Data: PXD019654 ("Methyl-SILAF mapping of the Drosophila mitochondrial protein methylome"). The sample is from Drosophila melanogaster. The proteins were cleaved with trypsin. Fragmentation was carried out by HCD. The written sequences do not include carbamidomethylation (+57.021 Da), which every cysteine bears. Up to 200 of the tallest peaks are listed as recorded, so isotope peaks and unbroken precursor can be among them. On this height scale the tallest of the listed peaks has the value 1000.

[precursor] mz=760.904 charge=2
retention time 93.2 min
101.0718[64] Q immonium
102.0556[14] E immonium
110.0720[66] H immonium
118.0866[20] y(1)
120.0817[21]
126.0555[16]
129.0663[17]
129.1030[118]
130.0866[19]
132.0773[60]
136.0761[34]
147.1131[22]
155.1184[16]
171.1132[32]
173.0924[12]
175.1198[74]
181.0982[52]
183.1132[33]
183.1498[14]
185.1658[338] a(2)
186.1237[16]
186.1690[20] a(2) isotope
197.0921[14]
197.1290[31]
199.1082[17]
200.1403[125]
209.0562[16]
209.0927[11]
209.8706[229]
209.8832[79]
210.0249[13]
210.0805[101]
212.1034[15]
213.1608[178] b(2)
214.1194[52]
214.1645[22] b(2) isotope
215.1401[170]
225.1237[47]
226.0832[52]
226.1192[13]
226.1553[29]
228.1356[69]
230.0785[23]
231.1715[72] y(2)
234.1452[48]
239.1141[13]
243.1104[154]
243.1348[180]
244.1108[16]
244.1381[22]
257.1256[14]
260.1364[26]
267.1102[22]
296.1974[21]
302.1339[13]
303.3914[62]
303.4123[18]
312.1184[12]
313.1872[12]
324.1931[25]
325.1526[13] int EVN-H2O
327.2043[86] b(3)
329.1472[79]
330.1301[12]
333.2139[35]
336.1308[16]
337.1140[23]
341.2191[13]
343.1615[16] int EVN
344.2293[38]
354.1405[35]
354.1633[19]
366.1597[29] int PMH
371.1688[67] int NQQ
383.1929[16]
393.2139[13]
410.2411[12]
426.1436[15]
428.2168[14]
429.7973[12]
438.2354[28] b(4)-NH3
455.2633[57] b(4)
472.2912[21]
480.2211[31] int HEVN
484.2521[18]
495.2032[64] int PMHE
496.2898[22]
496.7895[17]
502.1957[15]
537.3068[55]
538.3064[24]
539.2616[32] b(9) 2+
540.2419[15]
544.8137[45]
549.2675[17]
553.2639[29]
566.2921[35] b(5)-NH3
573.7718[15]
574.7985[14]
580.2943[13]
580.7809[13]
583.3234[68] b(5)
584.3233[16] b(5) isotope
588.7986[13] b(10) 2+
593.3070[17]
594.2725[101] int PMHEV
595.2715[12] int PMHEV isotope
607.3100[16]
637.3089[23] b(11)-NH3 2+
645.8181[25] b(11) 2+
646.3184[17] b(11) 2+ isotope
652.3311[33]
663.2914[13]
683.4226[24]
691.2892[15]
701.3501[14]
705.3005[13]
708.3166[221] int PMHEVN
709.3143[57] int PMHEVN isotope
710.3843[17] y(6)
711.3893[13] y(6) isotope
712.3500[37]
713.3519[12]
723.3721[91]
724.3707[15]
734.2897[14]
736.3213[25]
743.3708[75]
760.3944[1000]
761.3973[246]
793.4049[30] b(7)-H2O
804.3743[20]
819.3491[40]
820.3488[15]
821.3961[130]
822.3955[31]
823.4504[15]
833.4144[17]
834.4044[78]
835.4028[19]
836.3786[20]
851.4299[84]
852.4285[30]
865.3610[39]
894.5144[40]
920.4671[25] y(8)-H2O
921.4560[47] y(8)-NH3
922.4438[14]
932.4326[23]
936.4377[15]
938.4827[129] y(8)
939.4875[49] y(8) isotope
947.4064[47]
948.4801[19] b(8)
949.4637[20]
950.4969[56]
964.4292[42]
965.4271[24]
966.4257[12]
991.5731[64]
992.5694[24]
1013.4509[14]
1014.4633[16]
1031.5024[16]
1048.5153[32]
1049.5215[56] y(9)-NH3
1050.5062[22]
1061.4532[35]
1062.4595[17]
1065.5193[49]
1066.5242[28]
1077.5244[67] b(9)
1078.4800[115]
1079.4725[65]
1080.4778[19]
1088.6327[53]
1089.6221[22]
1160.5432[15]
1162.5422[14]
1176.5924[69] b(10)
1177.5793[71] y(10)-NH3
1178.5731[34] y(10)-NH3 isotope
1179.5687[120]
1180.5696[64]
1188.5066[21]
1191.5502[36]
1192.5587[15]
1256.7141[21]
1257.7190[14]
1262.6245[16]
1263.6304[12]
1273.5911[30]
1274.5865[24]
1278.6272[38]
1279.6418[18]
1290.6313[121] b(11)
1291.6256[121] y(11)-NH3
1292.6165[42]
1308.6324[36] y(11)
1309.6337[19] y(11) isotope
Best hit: LVNQQPMHEVNIV
Probability: 0.99
Other possibilities: none
Chemical formula: C66H109N19O20S
Matched intensity: 29%
Backbone bonds with an ion: 10 of 12
Order not shown by the fragments: L1-V2, P6-M7